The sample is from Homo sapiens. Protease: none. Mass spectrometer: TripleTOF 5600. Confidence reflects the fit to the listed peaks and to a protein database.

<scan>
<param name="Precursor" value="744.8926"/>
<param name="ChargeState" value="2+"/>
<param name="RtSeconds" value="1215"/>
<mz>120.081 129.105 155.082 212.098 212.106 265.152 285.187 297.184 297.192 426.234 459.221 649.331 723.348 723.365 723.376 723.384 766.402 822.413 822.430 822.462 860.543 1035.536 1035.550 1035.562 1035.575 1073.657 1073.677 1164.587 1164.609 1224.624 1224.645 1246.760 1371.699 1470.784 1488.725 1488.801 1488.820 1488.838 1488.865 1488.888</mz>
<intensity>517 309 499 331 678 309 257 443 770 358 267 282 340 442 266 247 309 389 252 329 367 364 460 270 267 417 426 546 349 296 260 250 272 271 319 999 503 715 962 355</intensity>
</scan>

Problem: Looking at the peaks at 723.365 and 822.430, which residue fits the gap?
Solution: Delta = 99.065; match: valine (V) (residue mass 99.068).

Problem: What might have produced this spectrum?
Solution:
#1 GPGLEGGVVGKSADFV (confidence 0.99)

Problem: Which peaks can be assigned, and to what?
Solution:
- immonium F, 120.081
- b_2+, 155.082
- b_3+, 212.106
- y_2+, 265.152
- b_8-H2O+, 649.331
- y_7+, 723.365
- b_9+, 766.402
- y_8+, 822.430
- y_11+, 1035.550
- y_12+, 1164.587
- b_14+, 1224.624
- b_15+, 1371.699

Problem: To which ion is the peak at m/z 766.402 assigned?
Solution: The peak at m/z 766.402 is assigned to b_9+, which represents the first 9 residues (GPGLEGGVV), charge 1+.

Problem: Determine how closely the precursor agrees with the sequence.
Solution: Computed m/z 744.8883, giving +5.8 ppm error.